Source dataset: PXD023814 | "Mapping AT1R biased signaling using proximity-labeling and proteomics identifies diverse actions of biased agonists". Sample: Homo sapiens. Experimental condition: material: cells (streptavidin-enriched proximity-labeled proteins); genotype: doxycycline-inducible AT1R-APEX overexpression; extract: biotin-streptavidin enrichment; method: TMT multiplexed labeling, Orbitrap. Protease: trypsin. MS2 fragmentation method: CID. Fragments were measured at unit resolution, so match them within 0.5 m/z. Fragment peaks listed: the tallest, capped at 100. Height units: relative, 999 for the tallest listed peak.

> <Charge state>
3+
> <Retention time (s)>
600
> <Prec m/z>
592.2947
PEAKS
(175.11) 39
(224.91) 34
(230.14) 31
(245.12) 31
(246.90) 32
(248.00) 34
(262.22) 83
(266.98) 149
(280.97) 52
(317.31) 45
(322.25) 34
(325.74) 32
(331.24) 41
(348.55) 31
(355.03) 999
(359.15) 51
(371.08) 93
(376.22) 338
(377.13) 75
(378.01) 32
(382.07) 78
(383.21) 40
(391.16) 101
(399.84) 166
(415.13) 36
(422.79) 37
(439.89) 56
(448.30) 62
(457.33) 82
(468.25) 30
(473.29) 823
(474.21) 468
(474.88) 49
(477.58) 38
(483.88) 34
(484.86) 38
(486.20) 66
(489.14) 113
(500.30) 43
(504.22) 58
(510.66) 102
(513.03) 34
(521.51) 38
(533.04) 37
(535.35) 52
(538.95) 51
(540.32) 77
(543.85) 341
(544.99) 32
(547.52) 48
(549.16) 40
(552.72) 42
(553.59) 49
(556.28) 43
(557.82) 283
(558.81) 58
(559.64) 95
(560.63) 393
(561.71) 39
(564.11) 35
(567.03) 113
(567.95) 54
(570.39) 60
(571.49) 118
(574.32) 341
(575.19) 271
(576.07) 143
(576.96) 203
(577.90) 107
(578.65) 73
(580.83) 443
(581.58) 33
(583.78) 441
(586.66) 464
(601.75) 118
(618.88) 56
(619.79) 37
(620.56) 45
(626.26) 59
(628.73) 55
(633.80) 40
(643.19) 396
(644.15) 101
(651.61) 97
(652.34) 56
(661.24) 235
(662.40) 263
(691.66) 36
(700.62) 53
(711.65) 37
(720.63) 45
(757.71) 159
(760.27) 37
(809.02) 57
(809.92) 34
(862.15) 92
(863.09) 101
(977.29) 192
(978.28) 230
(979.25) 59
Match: [TMT6plex]-EEMNEDHSTPK[TMT6plex]
Posterior probability: 99%
Mods: a TMT 6/10/11-plex tag on the N-terminus and a TMT 6/10/11-plex tag on K11 | Mass error: +0.8 ppm | Explained intensity: 26% | Backbone bonds with an ion: 6 of 10 | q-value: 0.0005 | Source protein: Serine/threonine-protein kinase TAO3 (TAOK3, Q9H2K8) | Protein positions: 565-575 | Observed mass: 1773.862 Da
Fragment ions:
m/z 266.98: y5^3+
m/z 376.22: y1
m/z 377.13: y1 13C
m/z 391.16: y5-NH3^2+ or y5-H2O^2+
m/z 399.84: y5^2+
m/z 457.33: y6^2+
m/z 473.29: y2
m/z 489.14: b6^2+
m/z 556.28: y3-H2O
m/z 557.82: b7^2+
m/z 574.32: y3
m/z 601.75: b8^2+
m/z 651.61: b9^2+
m/z 661.24: y4
m/z 977.29: b6